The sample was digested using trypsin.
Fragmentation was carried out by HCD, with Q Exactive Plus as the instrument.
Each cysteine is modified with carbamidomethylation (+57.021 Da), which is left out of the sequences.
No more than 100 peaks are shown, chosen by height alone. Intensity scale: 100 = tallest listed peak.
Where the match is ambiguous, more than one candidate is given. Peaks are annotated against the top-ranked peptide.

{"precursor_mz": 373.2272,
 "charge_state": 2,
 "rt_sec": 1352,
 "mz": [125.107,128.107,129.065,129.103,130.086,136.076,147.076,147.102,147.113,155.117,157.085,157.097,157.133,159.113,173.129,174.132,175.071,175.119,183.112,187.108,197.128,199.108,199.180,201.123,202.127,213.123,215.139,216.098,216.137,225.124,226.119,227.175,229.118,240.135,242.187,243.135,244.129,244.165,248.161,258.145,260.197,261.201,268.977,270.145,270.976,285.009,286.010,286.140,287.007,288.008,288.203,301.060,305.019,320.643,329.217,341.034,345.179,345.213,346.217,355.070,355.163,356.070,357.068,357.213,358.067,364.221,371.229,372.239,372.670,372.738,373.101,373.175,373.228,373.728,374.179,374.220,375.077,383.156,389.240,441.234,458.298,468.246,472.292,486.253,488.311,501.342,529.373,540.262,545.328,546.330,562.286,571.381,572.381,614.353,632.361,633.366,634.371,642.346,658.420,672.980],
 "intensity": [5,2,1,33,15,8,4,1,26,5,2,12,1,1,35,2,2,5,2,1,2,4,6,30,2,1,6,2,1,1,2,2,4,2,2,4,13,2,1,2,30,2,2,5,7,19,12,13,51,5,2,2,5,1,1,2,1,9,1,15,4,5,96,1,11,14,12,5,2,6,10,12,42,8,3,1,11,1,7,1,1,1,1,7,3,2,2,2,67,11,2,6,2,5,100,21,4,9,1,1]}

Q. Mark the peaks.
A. y1 +K at 147.113 | y2 +L at 260.197 | y4 +LD at 488.311 | y5 +G at 545.328 | y6 +I at 658.420 | b2 +SI at 201.123 | b3 +G at 258.145 | b4 +L at 371.229 | b5 +D at 486.253 | y1-H2O at 129.103 | y1-NH3 at 130.086 | y2-H2O at 242.187 | y3-H2O at 357.213 | b2-H2O at 183.112 | b3-H2O at 240.135 | b5-H2O at 468.246 | a2 at 173.129 | prec-H2O++ at 364.221 | prec++ at 373.228 | internal GLD at 286.140 | a2 13C at 174.132 | b2 13C at 202.127 | y2 13C at 261.201 | prec++ 13C at 373.728 | y5 13C at 546.330

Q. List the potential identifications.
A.
* SIGLDLK: 0.98